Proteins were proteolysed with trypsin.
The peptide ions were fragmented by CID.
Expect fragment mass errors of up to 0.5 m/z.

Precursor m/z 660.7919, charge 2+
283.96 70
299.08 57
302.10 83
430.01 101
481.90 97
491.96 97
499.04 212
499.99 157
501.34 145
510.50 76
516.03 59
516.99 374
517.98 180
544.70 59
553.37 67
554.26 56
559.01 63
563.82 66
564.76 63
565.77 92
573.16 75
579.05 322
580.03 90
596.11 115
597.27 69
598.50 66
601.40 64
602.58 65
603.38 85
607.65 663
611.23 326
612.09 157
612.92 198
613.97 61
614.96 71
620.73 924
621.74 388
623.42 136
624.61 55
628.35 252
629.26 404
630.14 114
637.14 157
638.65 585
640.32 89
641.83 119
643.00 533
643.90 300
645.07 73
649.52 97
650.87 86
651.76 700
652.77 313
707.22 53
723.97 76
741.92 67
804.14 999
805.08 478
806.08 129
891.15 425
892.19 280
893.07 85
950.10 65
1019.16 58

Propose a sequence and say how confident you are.
* DGEQSPGASM(ox)TPK | 99%

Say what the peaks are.
mz,ion
804.14,y8
651.76,precursor-H2O²⁺
805.08,y8 iso1
891.15,y9
516.99,b5
579.05,y5
892.19,y9 iso1
499.04,b5-H2O
596.11,b6-H2O
430.01,b4
491.96,y4
580.03,y5 iso1
603.38,y12²⁺
302.10,b3
723.97,b8-H2O
283.96,b3-H2O
741.92,b8
1019.16,y10
707.22,y7

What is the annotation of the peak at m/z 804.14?
The peak at m/z 804.14 belongs to y8, i.e. the last 8 residues (PGASMTPK), charge 1+.

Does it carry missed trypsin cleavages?
No missed cleavages.

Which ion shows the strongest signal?
m/z 804.14, ion y8, the last 8 residues (PGASMTPK), charge 1+.